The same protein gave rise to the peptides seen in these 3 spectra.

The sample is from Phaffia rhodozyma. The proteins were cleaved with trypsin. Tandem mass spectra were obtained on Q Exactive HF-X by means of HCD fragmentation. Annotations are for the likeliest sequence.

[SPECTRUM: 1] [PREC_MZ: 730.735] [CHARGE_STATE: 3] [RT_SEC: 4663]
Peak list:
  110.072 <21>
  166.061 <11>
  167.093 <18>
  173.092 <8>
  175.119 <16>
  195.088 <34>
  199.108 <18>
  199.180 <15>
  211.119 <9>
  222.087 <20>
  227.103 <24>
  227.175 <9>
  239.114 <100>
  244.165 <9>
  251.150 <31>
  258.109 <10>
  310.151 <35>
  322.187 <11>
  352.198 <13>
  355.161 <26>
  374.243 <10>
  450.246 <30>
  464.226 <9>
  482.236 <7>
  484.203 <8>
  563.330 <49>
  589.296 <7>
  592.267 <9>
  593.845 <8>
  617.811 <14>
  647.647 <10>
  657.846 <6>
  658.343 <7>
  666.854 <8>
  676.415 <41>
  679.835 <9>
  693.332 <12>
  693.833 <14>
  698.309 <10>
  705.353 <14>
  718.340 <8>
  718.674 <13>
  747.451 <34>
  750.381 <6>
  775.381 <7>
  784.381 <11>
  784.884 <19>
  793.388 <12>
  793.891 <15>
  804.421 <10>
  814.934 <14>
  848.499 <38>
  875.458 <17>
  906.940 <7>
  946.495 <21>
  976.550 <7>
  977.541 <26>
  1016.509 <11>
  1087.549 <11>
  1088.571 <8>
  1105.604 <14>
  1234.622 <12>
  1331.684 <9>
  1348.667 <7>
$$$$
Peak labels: y1 at 175.119 | y5 at 592.267 | y6 at 705.353 | y7 at 804.421 | y8 at 875.458 | y9 at 946.495 | y14(2+) at 814.934 | b2 at 251.150 | b3 at 352.198 | immonium H at 110.072
Rank 1: LHTPIPELTK[+114.0429]AAVLNDTSR
ID confidence: almost certain, 99%

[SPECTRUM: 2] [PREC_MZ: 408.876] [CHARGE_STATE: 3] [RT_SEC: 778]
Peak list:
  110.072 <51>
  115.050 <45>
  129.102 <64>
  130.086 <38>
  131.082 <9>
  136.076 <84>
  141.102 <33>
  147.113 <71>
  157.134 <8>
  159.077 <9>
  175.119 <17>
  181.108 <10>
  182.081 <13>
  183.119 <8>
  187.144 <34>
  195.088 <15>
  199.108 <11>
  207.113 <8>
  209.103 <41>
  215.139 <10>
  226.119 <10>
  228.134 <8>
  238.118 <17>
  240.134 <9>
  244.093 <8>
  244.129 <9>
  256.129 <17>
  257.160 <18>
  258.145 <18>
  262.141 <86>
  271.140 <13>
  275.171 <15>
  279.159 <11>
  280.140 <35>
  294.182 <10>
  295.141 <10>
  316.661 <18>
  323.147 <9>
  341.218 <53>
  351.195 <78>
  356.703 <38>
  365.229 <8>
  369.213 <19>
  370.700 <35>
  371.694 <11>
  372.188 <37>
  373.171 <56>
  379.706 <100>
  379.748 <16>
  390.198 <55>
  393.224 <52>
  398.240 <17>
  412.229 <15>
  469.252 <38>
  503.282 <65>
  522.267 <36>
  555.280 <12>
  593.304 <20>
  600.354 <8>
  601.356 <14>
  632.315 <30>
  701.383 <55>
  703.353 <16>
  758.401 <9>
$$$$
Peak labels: y1 at 147.113 | y2 at 275.171 | y3 at 412.229 | y4 at 469.252 | y5 at 632.315 | y5(2+) at 316.661 | y6 at 703.353 | b2 at 209.103 | b3 at 280.140 | b4 at 393.224 | b5 at 522.267 | b6 at 593.304 | y1-H2O at 129.102 | y1-NH3 at 130.086 | y2-H2O at 257.160 | y2-NH3 at 258.145 | a2 at 181.108 | a4 at 365.229 | GHQ internal at 323.147 | immonium H at 110.072 | immonium Y at 136.076
Rank 1: HAAIEAYGHQK
ID confidence: almost certain, 99%

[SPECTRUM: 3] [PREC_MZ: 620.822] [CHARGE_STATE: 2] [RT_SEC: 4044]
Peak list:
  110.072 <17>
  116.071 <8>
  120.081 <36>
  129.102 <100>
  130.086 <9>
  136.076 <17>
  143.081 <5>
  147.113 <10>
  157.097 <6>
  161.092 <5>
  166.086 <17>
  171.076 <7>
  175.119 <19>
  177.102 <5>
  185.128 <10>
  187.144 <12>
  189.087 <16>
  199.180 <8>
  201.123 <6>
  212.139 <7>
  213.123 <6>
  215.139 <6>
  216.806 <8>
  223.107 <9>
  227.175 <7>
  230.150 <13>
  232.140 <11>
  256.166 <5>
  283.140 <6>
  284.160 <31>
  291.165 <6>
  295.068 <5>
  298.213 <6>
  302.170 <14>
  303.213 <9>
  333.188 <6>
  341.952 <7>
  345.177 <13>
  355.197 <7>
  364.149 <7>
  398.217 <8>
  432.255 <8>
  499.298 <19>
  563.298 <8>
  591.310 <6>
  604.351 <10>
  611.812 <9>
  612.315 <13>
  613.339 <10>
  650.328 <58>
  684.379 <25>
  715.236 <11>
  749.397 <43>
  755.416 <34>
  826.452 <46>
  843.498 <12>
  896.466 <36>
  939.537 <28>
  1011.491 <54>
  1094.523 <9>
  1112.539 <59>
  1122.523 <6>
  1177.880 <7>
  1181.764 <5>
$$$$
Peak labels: y1 at 175.119 | y2 at 232.140 | y3 at 333.188 | y4 at 432.255 | y5 at 563.298 | y6 at 650.328 | y7 at 749.397 | y8 at 896.466 | y9 at 1011.491 | y10 at 1112.539 | b2 at 230.150 | b3 at 345.177 | b5 at 591.310 | y10-H2O at 1094.523 | b2-H2O at 212.139 | b2-NH3 at 213.123 | p-H2O(2+) at 611.812 | VT internal at 201.123 | TDF internal at 364.149 | immonium F at 120.081 | p-H2O(2+) 13C at 612.315
Rank 1: KTDFVSMVTGR
ID confidence: almost certain, 99%

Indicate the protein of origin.
Catalase (A0A0F7SEQ8).

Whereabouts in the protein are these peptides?
LHTPIPELTKAAVLNDTSR (103-121), KTDFVSMVTGR (536-546), HAAIEAYGHQK (637-647).

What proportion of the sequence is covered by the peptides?
They cover 6% of the protein, 41 of its 715 residues.